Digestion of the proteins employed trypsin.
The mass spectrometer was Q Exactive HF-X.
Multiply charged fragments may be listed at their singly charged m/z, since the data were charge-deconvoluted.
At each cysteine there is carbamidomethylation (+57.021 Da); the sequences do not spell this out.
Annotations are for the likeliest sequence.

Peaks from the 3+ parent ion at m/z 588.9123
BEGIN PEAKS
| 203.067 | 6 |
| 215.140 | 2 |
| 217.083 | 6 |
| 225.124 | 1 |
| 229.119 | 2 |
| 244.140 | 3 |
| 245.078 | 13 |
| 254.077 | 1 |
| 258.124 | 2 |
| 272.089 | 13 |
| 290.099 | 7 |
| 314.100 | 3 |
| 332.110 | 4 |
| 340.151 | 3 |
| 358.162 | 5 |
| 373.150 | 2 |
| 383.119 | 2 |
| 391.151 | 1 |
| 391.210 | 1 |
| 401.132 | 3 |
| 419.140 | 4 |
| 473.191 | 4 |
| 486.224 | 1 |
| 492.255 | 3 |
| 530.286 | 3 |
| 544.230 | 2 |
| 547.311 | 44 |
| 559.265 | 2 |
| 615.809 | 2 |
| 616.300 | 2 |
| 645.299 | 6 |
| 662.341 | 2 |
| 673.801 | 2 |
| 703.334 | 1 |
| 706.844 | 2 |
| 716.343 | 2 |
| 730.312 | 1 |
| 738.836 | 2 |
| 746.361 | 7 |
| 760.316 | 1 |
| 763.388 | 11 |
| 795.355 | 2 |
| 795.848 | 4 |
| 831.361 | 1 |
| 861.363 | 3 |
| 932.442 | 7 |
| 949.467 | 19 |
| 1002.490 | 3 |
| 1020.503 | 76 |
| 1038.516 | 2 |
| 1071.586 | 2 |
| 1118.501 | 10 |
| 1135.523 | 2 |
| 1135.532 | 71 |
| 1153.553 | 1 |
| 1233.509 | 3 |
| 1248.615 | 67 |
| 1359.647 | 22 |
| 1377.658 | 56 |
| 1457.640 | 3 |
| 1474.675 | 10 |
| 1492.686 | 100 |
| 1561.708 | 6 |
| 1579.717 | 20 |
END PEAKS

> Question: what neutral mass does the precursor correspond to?
Result 1763.715 Da; calc: (m/z − 1.00728) × 3.

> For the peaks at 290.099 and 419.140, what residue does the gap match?
The difference is 129.041, which corresponds to glutamate (E), residue mass 129.043.

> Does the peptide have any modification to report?
Yes, as follows: phosphorylation on S13.

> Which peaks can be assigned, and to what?
760.316 y5, 861.363 y6, 1233.509 y9, 673.801 y10^2+, 290.099 b3, 419.140 b4, 244.140 y2-H3PO4, 547.311 y4-H3PO4, 662.341 y5-H3PO4, 763.388 y6-H3PO4, 949.467 y7-H3PO4, 1020.503 y8-H3PO4, 1135.532 y9-H3PO4, 1248.615 y10-H3PO4, 1377.658 y11-H3PO4, 1492.686 y12-H3PO4, 1579.717 y13-H3PO4, 272.089 b3-H2O, 401.132 b4-H2O, 391.151 a4, 203.067 int SD, 217.083 int TD, 229.119 int LD, 245.078 int DE, 258.124 int AW, 314.100 int SDE-H2O, 332.110 int SDE, 340.151 int DEL-H2O, 358.162 int DEL, 373.150 int DAW, 473.191 int DELD

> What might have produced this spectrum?
#1 SSDELDAWTDFRS[Phospho]R (0.99)